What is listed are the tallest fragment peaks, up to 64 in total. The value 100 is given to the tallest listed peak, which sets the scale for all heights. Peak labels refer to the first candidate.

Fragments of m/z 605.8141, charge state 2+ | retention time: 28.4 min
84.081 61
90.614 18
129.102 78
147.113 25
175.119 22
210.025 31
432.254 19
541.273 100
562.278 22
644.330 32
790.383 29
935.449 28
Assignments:
* 175.12 = y1
* 432.25 = y3
* 644.33 = y5
* 935.45 = y7
* 84.08 = immonium K-NH3
First choice: KFYQPDKER
Posterior probability: 99%
Modifications: none; Monoisotopic mass: 1209.6142 Da; Mass error: -0.5 ppm; Bond coverage: 4 of 8; Precursor neutral mass: 1209.614 Da; Residues whose order the peaks leave open: K1-F2, Y3-Q4, P5-D6, K7-E8

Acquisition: For digestion, trypsin was used. Tandem mass spectra were obtained on Q Exactive Plus.